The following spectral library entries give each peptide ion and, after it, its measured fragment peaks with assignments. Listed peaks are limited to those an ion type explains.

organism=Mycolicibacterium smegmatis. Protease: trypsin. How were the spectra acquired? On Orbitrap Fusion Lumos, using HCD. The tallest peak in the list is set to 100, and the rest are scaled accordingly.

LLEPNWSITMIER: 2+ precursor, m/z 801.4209
175.118(14) y1
199.180(100) a2
212.102(44) internal-PN
227.174(66) b2
356.218(15) b3
398.182(18) internal-PNW
548.284(13) y4
615.299(11) y10-NH3 2+
623.812(69) y10 2+
649.331(66) y5
762.413(38) y6
849.445(73) y7
1035.523(50) y8
1149.567(30) y9
1246.619(71) y10
Certainty: firm